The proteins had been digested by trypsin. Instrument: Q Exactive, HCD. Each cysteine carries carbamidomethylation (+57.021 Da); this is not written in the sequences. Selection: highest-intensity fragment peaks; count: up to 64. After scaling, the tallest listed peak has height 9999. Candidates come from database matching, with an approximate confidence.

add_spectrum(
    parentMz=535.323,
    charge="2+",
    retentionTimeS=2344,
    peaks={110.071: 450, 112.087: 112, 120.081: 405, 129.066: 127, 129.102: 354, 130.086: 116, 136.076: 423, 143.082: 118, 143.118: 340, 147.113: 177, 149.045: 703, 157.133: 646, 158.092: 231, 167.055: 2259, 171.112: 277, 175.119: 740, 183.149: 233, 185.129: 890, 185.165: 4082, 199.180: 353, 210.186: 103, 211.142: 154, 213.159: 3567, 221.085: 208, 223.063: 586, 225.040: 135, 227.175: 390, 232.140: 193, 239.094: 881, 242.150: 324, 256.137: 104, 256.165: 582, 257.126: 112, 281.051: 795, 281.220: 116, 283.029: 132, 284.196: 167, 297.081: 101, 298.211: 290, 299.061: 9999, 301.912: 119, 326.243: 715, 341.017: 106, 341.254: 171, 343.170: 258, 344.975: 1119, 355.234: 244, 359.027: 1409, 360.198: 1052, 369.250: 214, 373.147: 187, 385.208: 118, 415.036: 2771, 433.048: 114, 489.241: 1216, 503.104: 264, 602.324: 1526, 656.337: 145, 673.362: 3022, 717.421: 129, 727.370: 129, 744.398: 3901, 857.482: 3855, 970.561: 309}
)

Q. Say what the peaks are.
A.
ion	m/z
a2	185.165
y7	744.398
y8	857.482
b2	213.159
y6	673.362
y5	602.324
y4	489.241
y3	360.198
int(LA)	185.129
y1	175.119
b3	326.243
int(LA-CO)	157.133
int(LAA)	256.165
int(LL)	227.175
int(LL-CO)	199.180
y9	970.561
int(LLA)	298.211
y3-NH3	343.170
y1-NH3	158.092
int(LLAA)	369.250
y2	232.140
y6-NH3	656.337
y7-NH3	727.370
int(AALE)	385.208
int(AA)	143.082
R-NH3 immonium	112.087

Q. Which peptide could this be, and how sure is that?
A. VLLAALEQGR
Reliability: 99%
Runners-up: none

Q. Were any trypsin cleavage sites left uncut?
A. There are none.

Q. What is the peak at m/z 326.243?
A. The peak at m/z 326.243 is the ion b3, which here means the first 3 residues (VLL), charge 1+.